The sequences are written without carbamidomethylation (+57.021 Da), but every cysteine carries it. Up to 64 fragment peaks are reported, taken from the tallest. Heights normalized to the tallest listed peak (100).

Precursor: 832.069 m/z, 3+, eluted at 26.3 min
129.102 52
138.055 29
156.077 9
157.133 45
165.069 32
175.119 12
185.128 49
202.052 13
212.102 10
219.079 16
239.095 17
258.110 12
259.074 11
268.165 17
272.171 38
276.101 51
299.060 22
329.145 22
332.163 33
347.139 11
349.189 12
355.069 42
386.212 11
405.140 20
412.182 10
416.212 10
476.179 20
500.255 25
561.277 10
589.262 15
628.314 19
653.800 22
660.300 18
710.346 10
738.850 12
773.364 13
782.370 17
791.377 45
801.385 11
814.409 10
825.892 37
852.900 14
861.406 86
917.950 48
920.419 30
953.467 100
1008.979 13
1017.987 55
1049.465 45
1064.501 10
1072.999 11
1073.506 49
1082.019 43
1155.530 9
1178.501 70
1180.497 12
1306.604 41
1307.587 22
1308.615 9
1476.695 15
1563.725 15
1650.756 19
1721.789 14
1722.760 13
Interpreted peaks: y17++ (953.467), y15++ (861.406), y9 (1178.501), y18++ (1017.987), internal-M[Oxidation]Q (276.101), y19-NH3++ (1073.506), b2 (185.128), y16++ (917.950), y8 (1049.465), a2 (157.133), y6 (791.377), y19++ (1082.019), y10 (1306.604), y2 (272.171), y14++ (825.892), b3 (332.163), y7 (920.419), y4 (500.255), internal-QEA (329.145), y10++ (653.800), internal-AM[Oxidation]QE (476.179), internal-M[Oxidation]QE (405.140), y14 (1650.756), y5 (628.314), b6 (660.300), b3-CH4SO (268.165), y13++ (782.370), internal-AM[Oxidation] (219.079), b5 (589.262), y13 (1563.725), y12 (1476.695), y15-NH3++ (852.900), y15 (1721.789), y18-H2O++ (1008.979), y13-H2O++ (773.364), internal-QE (258.110), y12++ (738.850), y1 (175.119), y3 (386.212), y19-H2O++ (1072.999), internal-AM[Oxidation]Q (347.139), y11++ (710.346), internal-NP (212.102), y20++ (1155.530)
Likeliest peptide: LAM[Oxidation]QEAIASSGLKEEEYQNNPR
How sure: 0.99
PTMs: oxidation on M3
Calculated mass: 2493.1806 Da
Bonds covered: 20 of 21
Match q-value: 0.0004
Observed mass: 2493.185 Da
Cleavage: one end was not made by the enzyme

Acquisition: Peptides were generated by digestion with trypsin. The fragmentation method was HCD, and the measurements were made on Q Exactive.